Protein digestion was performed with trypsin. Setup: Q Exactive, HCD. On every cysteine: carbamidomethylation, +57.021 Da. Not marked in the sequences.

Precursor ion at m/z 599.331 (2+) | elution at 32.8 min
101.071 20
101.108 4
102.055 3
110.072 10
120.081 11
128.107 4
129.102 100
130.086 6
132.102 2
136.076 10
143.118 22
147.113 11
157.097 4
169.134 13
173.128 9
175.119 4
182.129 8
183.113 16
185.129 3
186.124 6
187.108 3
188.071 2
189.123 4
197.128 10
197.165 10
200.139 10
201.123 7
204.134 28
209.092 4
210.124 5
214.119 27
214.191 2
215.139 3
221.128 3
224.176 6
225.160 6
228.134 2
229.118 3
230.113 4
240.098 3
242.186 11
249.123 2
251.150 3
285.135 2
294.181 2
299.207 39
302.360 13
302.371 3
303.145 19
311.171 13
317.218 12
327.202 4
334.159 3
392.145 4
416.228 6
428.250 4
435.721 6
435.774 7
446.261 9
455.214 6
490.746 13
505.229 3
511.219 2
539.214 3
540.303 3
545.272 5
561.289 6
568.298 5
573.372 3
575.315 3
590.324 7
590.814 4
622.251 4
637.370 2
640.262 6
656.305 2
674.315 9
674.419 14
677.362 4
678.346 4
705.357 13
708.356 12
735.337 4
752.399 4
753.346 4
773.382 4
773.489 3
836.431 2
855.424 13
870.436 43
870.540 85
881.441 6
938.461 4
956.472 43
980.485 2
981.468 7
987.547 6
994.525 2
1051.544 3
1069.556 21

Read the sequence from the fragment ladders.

Converting the precursor at m/z 599.331 (2+) to neutral mass gives 1196.647 Da.

y ladder, read from the C-terminal end, beginning with water plus a proton (19.018):
y1 147.113: +128.095 = K
y2 204.134: +57.021 = G
y3 317.218: +113.084 = L/I
y4 446.261: +129.043 = E
y5 561.289: +115.028 = D
y6 708.356: +147.067 = F
y7 855.424: +147.068 = F
y8 956.472: +101.048 = T
y9 1069.556: +113.084 = L/I
Subtract the last y ion from the whole peptide (MH+): 128.10 = K

b series, N-terminal end first, starting from the mass of a proton (1.007):
b2 242.186: +241.179 = a gap that fits K + L/I (order open)
b? 637.370: +395.184 = a gap that this step does not resolve
b? 752.399: +115.029 = D
b? 881.441: +129.042 = E
b? 994.525: +113.084 = L/I
b? 1051.544: +57.019 = G
Beyond the last b ion, up to the whole peptide (MH+, less water): 128.10 = K

KLTFFDEIGK is the matched peptide, and its calculated mass is 1196.644 Da. These steps cannot tell L from I.

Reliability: firm, 99%
Peak labels: 147.113 y1, 204.134 y2, 317.218 y3, 446.261 y4, 561.289 y5, 708.356 y6, 855.424 y7, 956.472 y8, 1069.556 y9, 242.186 b2, 637.370 b5, 752.399 b6, 881.441 b7, 994.525 b8, 1051.544 b9, 129.102 y1-18, 130.086 y1-17, 186.124 y2-18, 187.108 y2-17, 299.207 y3-18, 428.250 y4-18, 938.461 y8-18, 224.176 b2-18, 225.160 b2-17, 101.108 a1, 214.191 a2, 590.324 precursor-18^2, 590.814 precursor-17^2, 392.145 internal-FDE, 505.229 internal-FDEI, 511.219 internal-TFFD, 539.214 internal-FFDE, 102.055 imm(E), 120.081 imm(F)